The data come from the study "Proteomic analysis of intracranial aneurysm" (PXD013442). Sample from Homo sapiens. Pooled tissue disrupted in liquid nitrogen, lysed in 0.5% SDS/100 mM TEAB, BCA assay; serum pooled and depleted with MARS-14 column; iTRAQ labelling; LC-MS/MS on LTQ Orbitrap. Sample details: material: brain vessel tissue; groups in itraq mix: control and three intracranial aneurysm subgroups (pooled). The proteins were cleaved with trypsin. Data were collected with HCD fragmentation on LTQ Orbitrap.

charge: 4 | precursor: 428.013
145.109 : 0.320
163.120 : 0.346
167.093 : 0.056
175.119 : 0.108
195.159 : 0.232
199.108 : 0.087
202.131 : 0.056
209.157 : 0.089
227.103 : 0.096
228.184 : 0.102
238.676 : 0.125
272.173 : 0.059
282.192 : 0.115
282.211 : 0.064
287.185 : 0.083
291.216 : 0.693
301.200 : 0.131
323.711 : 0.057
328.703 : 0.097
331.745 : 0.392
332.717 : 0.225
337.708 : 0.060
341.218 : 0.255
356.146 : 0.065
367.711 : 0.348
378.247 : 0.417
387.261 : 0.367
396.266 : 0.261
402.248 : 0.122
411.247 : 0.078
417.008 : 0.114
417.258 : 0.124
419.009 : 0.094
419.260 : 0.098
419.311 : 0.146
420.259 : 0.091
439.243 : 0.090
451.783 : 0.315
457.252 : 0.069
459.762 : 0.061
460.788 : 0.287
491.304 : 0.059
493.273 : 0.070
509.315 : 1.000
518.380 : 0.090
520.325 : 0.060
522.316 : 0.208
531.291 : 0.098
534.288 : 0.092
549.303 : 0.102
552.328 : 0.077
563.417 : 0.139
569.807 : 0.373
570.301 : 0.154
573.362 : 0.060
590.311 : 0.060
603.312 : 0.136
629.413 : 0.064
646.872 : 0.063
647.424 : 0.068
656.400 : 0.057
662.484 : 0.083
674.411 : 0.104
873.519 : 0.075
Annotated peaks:
m/z 509.32: y6++
m/z 291.22: y1
m/z 331.75: y3++
m/z 387.26: y4-H2O++
m/z 145.11: intact tag
m/z 451.78: y5-H2O++
m/z 460.79: y5++
m/z 396.27: y4++
m/z 563.42: y2
m/z 674.41: b4-H2O
m/z 227.10: int(PE)
m/z 209.16: b1++
m/z 199.11: int(TP)
m/z 662.48: y3
m/z 287.19: b3-H2O++
m/z 356.15: int(PEE)
m/z 282.21: y2++
m/z 646.87: y9++
m/z 459.76: b6++
m/z 337.71: b4-H2O++
m/z 573.36: b3-H2O
Potential peptides:
  (+144.10)-K(+144.10)SSTPEEVK(+144.10)K(+144.10), probability 99%
PTMs: an iTRAQ 4-plex tag on the N-terminus, an iTRAQ 4-plex tag on K1, an iTRAQ 4-plex tag on K9 and an iTRAQ 4-plex tag on K10
Theoretical neutral mass: 1708.0218 Da
Bond coverage: 7 of 9
Source protein: Cofilin-1 (CFL1, P23528)